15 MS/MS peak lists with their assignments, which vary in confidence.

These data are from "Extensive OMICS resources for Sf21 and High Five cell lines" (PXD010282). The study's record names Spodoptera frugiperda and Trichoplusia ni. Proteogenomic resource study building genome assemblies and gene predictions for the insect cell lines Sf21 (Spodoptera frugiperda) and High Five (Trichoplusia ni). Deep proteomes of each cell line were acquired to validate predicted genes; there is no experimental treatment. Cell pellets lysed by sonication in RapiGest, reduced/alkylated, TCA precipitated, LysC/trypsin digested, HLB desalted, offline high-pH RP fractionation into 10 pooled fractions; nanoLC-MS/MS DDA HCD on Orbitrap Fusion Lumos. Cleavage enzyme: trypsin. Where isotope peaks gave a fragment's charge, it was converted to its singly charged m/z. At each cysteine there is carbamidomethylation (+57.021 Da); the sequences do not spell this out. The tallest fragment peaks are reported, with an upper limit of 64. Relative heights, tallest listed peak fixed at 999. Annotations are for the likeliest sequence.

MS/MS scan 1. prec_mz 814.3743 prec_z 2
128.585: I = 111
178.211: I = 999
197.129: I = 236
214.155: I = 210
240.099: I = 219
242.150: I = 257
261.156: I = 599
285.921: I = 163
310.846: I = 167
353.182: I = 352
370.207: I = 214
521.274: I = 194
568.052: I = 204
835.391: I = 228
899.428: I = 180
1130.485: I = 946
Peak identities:
214.155	a2
242.150	b2
261.156	y3
353.182	b3-NH3
370.207	b3
521.274	y5
1130.485	y12
Assignment: QLQQGSSGM(ox)SSLM(ox)GGK [90%]
Explained intensity: 53% | From protein: Signal recognition particle 54 kDa protein (LOC113506701, A0A7E5WWW4) | Species: Trichoplusia ni | Neutral mass: 1626.734 Da | Order taken from the database: Q1-L2, G5-S11, L12-M13, G14-K16

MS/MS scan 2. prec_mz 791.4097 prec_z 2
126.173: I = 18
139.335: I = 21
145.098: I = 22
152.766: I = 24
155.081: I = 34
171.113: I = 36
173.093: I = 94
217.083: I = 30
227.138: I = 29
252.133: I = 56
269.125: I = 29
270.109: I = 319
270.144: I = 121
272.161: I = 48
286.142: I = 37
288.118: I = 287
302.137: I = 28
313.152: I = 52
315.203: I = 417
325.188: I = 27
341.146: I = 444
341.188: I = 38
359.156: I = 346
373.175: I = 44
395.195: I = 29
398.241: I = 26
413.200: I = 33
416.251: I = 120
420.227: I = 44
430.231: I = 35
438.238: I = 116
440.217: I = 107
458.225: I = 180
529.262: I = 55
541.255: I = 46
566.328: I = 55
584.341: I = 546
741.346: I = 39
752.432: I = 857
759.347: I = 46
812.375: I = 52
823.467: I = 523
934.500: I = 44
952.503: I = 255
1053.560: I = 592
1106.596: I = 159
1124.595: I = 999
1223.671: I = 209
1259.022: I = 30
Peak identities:
145.098	TA-CO internal
155.081	TA-H2O internal
171.113	AV internal
173.093	TA internal
217.083	DT internal
252.133	PAT-H2O internal
270.109	b3-H2O
270.144	PAT internal
272.161	TAV internal
288.118	b3
302.137	ATE internal
315.203	y3
341.146	b4-H2O
359.156	b4
398.241	y4-H2O
416.251	y4
430.231	a5
438.238	PAPAT internal
440.217	b5-H2O
458.225	b5
529.262	b6
566.328	y6-H2O
584.341	y6
741.346	b8-H2O
752.432	y8
759.347	b8
812.375	b9-H2O
823.467	y9
934.500	y10-H2O
952.503	y10
1053.560	y11
1106.596	y12-H2O
1124.595	y12
1223.671	y13
Assignment: ADTAVATEAPAPATPAK [99%]
Explained intensity: 94% | Neutral mass: 1580.805 Da | Order taken from the database: A1-T3, P10-A11, P12-A13, P15-K17

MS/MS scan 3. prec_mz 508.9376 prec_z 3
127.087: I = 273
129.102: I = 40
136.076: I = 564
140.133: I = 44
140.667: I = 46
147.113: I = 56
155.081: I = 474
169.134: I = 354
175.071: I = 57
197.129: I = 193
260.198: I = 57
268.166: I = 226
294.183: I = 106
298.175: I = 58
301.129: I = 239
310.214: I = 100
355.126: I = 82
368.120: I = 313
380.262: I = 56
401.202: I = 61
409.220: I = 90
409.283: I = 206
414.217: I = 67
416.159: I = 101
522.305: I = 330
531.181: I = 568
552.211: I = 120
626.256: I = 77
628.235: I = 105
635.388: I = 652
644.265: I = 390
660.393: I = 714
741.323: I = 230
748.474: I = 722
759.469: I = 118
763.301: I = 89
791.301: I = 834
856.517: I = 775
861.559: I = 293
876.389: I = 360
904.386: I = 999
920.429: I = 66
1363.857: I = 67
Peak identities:
129.102	y1-H2O
136.076	Imm-Y
147.113	y1
175.071	b2
260.198	y2
298.175	TVP internal
401.202	TADL internal
552.211	b5-H2O
660.393	y6
759.469	y7
856.517	y8
Assignment: SSMYTVPVTADLLK [90%]
Explained intensity: 23% | Neutral mass: 1523.791 Da | Order taken from the database: M3-V6, T9-L12

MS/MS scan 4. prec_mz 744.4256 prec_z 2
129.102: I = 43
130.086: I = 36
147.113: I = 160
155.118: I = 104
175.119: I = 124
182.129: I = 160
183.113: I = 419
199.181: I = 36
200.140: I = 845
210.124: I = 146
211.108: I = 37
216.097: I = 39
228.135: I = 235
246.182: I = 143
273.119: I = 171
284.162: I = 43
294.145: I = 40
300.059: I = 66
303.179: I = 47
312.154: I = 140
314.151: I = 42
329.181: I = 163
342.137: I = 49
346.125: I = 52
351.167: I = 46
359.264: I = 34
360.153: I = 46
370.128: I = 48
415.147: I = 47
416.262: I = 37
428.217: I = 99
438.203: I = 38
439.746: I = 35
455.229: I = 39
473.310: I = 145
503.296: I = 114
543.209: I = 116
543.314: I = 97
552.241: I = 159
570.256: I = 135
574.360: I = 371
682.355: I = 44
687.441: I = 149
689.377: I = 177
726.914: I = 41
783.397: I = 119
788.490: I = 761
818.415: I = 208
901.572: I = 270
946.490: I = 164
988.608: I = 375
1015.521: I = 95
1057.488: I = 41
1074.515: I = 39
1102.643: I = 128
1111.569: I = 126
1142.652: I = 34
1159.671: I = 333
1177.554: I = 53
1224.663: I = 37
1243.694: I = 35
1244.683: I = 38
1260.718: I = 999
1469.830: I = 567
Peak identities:
129.102	y1-H2O
130.086	y1-NH3
147.113	y1
200.140	a2
210.124	b2-H2O
211.108	b2-NH3
216.097	TN internal
228.135	b2
246.182	y2
273.119	TGN internal
312.154	b3-NH3
329.181	b3
359.264	y3
360.153	TGNS internal
473.310	y4
543.314	y10-NH3++
570.256	b6-NH3
574.360	y5
682.355	b7-H2O
687.441	y6
783.397	b8-H2O
788.490	y7
901.572	y8
988.608	y9
1102.643	y10
1111.569	b11-H2O
1142.652	y11-NH3
1159.671	y11
1224.663	b12-H2O
1243.694	y12-NH3
1260.718	y12
Assignment: QVTGNSITITNLVK [99%]
Explained intensity: 65% | From protein: Hemolin (LOC113502124, A0A7E5WF33) | Species: Trichoplusia ni | Neutral mass: 1486.837 Da | Order taken from the database: Q1-V2

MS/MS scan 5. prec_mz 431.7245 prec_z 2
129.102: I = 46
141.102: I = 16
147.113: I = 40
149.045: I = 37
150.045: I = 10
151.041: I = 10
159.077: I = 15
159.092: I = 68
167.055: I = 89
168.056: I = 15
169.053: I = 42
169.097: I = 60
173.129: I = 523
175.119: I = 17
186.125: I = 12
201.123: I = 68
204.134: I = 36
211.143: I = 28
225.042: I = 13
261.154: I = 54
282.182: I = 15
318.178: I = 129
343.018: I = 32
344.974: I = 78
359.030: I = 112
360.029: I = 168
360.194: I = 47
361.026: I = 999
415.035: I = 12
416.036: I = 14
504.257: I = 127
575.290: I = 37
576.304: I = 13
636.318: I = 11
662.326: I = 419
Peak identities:
129.102	y1-H2O
147.113	y1
159.077	SA internal
159.092	Imm-W
173.129	a2
186.125	y2-H2O
201.123	b2
204.134	y2
261.154	y3
318.178	y4
504.257	y5
575.290	y6
662.326	y7
Assignment: SISAWGGGK [80%] or SLSAWGGGK [20%]
Neutral mass: 861.434 Da

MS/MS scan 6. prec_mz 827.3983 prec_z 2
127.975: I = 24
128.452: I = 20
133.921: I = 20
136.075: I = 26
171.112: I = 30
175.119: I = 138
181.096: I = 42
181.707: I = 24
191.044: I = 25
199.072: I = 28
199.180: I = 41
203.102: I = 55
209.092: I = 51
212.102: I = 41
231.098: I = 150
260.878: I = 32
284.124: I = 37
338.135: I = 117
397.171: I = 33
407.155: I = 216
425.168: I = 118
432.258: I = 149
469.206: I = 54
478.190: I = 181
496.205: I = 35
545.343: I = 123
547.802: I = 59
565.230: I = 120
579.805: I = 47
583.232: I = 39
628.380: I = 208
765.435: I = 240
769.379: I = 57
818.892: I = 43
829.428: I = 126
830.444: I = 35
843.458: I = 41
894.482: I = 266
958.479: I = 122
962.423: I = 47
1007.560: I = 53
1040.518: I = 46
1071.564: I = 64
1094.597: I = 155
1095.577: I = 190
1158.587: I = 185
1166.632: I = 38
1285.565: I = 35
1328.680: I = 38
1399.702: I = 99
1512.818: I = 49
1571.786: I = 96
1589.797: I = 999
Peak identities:
175.119	y1
181.096	a2
209.092	b2
338.135	b3
397.171	a4
407.155	b4-H2O
425.168	b4
432.258	y4
478.190	b5-H2O
496.205	b5
545.343	y5
547.802	y10-CH4SO++
565.230	b6-H2O
579.805	y10++
583.232	b6
628.380	y6-CH4SO
765.435	y7-CH4SO
818.892	prec-NH3++
829.428	y7
894.482	y8-CH4SO
958.479	y8
962.423	b9
1007.560	y9-CH4SO
1071.564	y9
1094.597	y10-CH4SO
1158.587	y10
Assignment: (pyro)-QPESASLEHM(ox)LGSLR [99%]
Explained intensity: 56% | Neutral mass: 1652.782 Da | Order taken from the database: Q1-P2, G12-L14

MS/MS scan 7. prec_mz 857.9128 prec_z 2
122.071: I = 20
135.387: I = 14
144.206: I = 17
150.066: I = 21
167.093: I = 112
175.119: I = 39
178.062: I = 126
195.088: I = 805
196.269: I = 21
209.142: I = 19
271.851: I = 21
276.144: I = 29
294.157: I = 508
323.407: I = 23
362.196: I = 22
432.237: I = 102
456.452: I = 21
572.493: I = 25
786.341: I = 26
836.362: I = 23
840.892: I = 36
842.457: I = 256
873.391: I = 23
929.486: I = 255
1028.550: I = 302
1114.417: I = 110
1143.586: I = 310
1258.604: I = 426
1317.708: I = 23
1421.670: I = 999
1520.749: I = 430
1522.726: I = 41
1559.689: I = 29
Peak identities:
167.093	a2
175.119	y1
195.088	b2
276.144	b3-H2O
294.157	b3
432.237	y3
786.341	b7
842.457	y7
873.391	b8
929.486	y8
1028.550	y9
1143.586	y10
1258.604	y11
1421.670	y12
1520.749	y13
1522.726	b14-H2O
Assignment: GHVYDDVSPALEAWR [99%]
Explained intensity: 89% | From protein: Claspin-like (LOC113498472, A0A7E5W171) | Species: Trichoplusia ni | Neutral mass: 1713.811 Da | Order taken from the database: G1-H2, P9-E12, A13-W14

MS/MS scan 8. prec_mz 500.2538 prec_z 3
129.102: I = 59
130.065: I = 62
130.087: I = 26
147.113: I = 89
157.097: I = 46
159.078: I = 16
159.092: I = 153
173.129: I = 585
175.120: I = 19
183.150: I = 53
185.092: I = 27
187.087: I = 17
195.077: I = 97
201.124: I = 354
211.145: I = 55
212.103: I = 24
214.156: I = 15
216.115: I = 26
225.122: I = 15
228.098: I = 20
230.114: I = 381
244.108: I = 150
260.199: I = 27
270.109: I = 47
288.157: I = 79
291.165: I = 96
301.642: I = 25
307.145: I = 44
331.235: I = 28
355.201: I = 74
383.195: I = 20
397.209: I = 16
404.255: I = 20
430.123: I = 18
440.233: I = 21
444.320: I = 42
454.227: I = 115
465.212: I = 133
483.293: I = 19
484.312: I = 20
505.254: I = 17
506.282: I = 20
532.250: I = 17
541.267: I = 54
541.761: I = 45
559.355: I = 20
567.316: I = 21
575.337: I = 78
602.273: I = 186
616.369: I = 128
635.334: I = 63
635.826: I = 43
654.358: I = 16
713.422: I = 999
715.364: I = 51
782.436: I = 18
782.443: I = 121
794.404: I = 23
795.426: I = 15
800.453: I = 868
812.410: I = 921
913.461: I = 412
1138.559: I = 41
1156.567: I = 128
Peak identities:
129.102	y1-H2O
130.087	y1-NH3
147.113	y1
159.092	Imm-W
212.103	b2-H2O
230.114	b2
301.642	y5++
307.145	y2
383.195	b4-NH3
465.212	y4
541.267	y9-H2O++
541.761	y9-NH3++
602.273	y5
635.334	y11++
715.364	y6
794.404	y7-H2O
812.410	y7
913.461	y8
1138.559	y10-H2O
1156.567	y10
Assignment: TQLGWTPLHSACK [99%]
Explained intensity: 39% | From protein: Ankyrin repeat domain-containing protein 49 (LOC113496304, A0A7E5VSE3) | Species: Trichoplusia ni | Neutral mass: 1497.740 Da | Order taken from the database: T1-Q2, G4-W5, S10-A11

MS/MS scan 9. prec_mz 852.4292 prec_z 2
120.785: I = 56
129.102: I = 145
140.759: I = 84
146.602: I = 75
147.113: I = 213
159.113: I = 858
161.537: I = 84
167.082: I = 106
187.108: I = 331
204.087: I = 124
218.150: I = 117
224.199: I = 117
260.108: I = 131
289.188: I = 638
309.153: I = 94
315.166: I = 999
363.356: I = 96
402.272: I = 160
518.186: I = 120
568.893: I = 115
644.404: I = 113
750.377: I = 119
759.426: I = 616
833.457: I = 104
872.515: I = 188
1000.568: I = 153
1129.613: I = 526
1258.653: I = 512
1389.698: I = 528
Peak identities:
129.102	y1-H2O
147.113	y1
159.113	a2
187.108	b2
218.150	y2
260.108	QM internal
289.188	y3
315.166	b3
402.272	y4
644.404	y6
750.377	y13-H2O++
759.426	y7
872.515	y8
1000.568	y9
1129.613	y10
1258.653	y11
1389.698	y12
Assignment: SVQMEEQIDELIAAK [99%]
Explained intensity: 84% | From protein: Protein lava lamp-like (LOC113508037, A0A7E5X0V2) | Species: Trichoplusia ni | Neutral mass: 1702.844 Da | Order taken from the database: S1-V2, E10-L11

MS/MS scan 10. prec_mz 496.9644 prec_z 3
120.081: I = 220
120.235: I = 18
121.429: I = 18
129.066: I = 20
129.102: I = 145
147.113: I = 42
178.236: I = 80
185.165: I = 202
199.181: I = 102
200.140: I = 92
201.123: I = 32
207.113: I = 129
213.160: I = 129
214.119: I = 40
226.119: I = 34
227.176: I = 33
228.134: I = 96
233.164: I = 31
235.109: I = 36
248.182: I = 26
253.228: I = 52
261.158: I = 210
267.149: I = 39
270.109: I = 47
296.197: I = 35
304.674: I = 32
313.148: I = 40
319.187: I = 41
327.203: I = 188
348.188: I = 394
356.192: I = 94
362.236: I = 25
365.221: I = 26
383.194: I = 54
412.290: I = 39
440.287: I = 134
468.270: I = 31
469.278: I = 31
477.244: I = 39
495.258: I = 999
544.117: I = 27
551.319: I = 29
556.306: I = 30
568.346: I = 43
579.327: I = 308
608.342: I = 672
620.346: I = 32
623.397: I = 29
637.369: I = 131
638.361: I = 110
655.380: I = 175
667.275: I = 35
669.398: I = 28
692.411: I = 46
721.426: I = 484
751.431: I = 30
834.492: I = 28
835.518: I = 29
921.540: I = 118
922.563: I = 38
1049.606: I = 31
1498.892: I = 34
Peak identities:
120.081	Imm-F
129.102	y1-H2O
147.113	y1
185.165	a2
199.181	LL-CO internal
200.140	NL-CO internal
201.123	SL internal
207.113	FS-CO internal
213.160	b2
214.119	VN internal
227.176	LL internal
228.134	NL internal
235.109	FS internal
261.158	y2
304.674	y5++
327.203	b3
348.188	y3
356.192	NLQ internal
412.290	a4
440.287	b4
477.244	y4-H2O
495.258	y4
551.319	b5-NH3
568.346	b5
608.342	y5
637.369	b6-H2O
655.380	b6
721.426	y6
751.431	b7-NH3
921.540	y8
1049.606	y9
Assignment: LVNLQSLLLFSNK [99%]
Explained intensity: 78% | From protein: Leucine-rich repeat-containing protein 47-like (LOC113495731, A0A7E5VQ37) | Species: Trichoplusia ni | Neutral mass: 1487.871 Da | Order taken from the database: L1-V2

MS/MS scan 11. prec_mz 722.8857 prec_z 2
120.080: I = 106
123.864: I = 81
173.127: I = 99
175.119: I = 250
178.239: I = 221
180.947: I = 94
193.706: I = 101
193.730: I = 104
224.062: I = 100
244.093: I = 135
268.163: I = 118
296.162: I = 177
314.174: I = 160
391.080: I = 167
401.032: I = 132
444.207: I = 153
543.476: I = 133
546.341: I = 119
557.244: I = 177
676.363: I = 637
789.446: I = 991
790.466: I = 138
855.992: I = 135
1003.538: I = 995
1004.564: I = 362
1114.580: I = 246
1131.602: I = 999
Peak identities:
175.119	y1
244.093	QD internal
296.162	b3-H2O
314.174	b3
444.207	SIQD internal
676.363	y6
789.446	y7
1003.538	y9
1114.580	y10-NH3
1131.602	y10
Assignment: (ac)-ASIQDVLSSVIDR [90%]
Explained intensity: 67% | From protein: Zinc finger protein 809-like (LOC113505208, A0A7E5WTM2) | Species: Trichoplusia ni | Neutral mass: 1443.757 Da | Order taken from the database: A1-I3, D5-V6, S8-D12

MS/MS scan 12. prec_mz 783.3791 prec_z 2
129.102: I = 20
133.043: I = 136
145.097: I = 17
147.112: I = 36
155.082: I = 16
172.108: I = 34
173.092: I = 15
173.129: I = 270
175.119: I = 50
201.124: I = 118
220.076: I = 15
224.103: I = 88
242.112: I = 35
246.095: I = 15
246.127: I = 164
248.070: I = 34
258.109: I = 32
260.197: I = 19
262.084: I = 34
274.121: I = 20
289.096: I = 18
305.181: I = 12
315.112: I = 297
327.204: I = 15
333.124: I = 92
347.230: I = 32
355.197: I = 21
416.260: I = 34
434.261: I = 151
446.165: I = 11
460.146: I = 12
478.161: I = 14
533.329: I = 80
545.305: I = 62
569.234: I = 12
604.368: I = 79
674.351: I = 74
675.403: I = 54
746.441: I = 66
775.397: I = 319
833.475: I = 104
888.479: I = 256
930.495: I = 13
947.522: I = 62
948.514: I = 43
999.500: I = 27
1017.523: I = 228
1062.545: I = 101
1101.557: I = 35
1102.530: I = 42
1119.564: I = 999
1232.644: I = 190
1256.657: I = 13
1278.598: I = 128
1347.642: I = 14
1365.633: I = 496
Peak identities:
133.043	Imm-C(cam)
173.129	a2
175.119	y1
201.124	b2
416.260	y3
478.161	SCTE internal
545.305	y4
674.351	y5
775.397	y6
888.479	y7
999.500	y8-H2O
1017.523	y8
1278.598	y10
1365.633	y11
Assignment: TVSCTELTEEQLR [99%]
Explained intensity: 41% | Neutral mass: 1564.744 Da | Order taken from the database: T1-V2, C4-T5, Q11-L12

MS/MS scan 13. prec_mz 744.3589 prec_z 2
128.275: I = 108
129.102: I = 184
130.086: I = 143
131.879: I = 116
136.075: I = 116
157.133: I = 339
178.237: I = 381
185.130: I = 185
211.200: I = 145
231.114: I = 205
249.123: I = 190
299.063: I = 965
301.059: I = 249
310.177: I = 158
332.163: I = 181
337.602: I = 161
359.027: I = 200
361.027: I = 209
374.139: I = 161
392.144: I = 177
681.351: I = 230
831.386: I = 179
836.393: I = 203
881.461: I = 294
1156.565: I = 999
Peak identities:
129.102	y1-H2O
130.086	y1-NH3
136.075	Imm-Y
157.133	a2
185.130	b2
310.177	y2
332.163	b3
681.351	y5
881.461	y7
1156.565	y10
Assignment: AIM(ox)GSMTVEEIYK [90%]
Explained intensity: 44% | Neutral mass: 1486.703 Da | Order taken from the database: A1-I2, G4-M6, T7-V8, E9-I11, Y12-K13

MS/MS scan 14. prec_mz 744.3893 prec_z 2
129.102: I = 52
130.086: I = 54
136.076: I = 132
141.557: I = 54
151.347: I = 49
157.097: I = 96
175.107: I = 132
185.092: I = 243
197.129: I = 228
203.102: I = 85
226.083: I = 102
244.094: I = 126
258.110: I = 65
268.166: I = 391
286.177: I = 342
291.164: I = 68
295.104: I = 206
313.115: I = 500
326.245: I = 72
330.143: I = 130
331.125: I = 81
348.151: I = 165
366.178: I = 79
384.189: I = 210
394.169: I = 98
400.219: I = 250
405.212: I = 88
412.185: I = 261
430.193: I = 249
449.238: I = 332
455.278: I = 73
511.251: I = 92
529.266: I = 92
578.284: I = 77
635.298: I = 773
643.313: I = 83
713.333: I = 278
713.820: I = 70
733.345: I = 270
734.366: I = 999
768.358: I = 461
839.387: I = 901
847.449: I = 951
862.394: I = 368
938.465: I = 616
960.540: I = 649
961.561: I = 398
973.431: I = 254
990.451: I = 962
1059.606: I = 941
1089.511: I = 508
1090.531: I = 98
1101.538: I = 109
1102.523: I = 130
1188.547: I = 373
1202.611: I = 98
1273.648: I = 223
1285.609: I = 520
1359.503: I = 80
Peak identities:
197.129	b2-H2O
258.110	EAG internal
268.166	b3-H2O
286.177	b3
733.345	y7
862.394	y8
938.465	b9-NH3
973.431	y9-NH3
990.451	y9
1089.511	y10
1202.611	y11
1273.648	y12
Assignment: ITALVQEAEEAGTR [90%]
Explained intensity: 26% | From protein: Luc7-like protein 3 (LOC113491856, A0A7E5V962) | Species: Trichoplusia ni | Neutral mass: 1486.764 Da | Order taken from the database: I1-T2, A8-R14

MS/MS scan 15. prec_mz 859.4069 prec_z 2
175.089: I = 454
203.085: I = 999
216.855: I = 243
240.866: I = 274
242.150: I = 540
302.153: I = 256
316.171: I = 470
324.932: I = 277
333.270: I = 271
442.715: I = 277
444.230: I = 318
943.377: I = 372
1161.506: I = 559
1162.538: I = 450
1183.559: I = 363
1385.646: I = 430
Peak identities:
175.089	a2
203.085	b2
242.150	LQ internal
316.171	b3
444.230	b4
1161.506	y10
1385.646	y12-NH3
Assignment: MALQLASLNCHMETV [90%]
Explained intensity: 58% | From protein: Exocyst complex component 2 (LOC113492860, A0A7E5VDK1) | Species: Trichoplusia ni | Neutral mass: 1716.799 Da | Order taken from the database: M1-A2, A6-V15